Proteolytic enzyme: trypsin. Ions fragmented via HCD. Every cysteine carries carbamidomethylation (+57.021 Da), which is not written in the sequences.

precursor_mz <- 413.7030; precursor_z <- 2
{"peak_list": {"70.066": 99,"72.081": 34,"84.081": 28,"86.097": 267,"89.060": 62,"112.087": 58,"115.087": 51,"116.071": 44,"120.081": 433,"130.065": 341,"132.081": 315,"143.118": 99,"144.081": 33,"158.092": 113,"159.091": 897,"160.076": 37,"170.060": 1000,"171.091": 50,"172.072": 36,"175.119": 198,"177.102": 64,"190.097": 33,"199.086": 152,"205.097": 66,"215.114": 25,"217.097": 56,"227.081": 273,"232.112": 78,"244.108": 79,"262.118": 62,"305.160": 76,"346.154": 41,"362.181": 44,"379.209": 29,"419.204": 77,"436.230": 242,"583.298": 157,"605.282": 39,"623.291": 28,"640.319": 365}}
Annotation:
m/z 175.12: y_1 +R
m/z 379.21: y_3 +GF
m/z 436.23: y_4 +G
m/z 583.30: y_5 +F
m/z 640.32: y_6 +G
m/z 244.11: b_2 +WG
m/z 158.09: y_1-NH3
m/z 305.16: y_2-NH3
m/z 362.18: y_3-NH3
m/z 419.20: y_4-NH3
m/z 623.29: y_6-NH3
m/z 177.10: internal GF-CO
m/z 205.10: internal GF
m/z 262.12: internal GFG
m/z 112.09: imm. R-NH3
m/z 120.08: imm. F
m/z 159.09: imm. W
Peptide candidates:
1. WGFGGFR: confident, 99%
Modified residues: none | Calculated mass: 825.3922 Da | Precursor mass error: -0.9 ppm | Explained intensity: 48% | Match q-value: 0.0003 | Residues whose order the peaks leave open: G5-F6